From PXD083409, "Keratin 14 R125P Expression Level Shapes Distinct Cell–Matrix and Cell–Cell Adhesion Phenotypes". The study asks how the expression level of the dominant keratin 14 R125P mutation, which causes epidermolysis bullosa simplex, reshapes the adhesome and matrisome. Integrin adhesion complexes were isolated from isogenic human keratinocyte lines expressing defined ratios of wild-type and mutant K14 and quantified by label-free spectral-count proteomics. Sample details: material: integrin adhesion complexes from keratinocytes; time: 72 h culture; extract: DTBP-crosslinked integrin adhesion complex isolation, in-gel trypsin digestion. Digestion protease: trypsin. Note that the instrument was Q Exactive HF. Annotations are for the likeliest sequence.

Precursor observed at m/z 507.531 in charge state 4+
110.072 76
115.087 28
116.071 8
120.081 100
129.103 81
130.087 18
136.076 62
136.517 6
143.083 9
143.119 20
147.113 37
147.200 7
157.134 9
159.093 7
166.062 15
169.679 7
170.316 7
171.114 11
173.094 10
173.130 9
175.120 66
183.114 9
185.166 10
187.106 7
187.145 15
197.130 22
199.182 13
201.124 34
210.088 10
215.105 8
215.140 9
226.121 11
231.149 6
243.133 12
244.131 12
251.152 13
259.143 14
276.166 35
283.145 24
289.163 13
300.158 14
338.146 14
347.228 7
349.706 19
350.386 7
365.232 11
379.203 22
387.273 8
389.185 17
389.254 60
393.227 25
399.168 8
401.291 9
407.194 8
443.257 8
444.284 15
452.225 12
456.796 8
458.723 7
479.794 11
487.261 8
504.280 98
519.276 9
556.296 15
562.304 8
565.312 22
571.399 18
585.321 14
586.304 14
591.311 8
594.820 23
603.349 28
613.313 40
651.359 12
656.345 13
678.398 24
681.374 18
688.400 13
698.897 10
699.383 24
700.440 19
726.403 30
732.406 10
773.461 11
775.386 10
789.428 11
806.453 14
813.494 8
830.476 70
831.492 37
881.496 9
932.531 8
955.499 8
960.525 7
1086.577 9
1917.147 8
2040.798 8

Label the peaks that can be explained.
175.120 (y1), 276.166 (y2), 389.254 (y3), 504.280 (y4), 603.349 (y5), 773.461 (y7), 830.476 (y8), 479.794 (y9^2), 594.820 (y11^2), 651.359 (y12^2), 591.311 (y16^3), 143.083 (b2), 393.227 (b4), 556.296 (b5), 613.313 (b6), 726.403 (b7), 656.345 (b13^2), 259.143 (y2-17), 487.261 (y4-17), 244.131 (y4-17^2), 586.304 (y11-17^2), 698.897 (y13-18^2), 699.383 (y13-17^2), 115.087 (a2), 365.232 (a4), 585.321 (a6), 143.119 (int GI-28), 171.114 (int GI), 187.145 (int IT-28), 197.130 (int IT-18), 215.105 (int VD), 215.140 (int IT), 251.152 (int IH), 110.072 (immonium H), 136.076 (immonium Y)

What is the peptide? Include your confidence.
- AAIHYGILDDKGGLVDITR | 99%

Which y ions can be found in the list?
y1, y2, y3, y4, y5, y7, y8, y9, y11, y12 and y16.

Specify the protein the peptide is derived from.
Cysteine-rich secretory protein LCCL domain-containing 2 (CRISPLD2, Q9H0B8), residues 334 to 352.

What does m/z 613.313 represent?
The peak at m/z 613.313 is assigned to b6, which represents the first 6 residues (AAIHYG), charge 1+.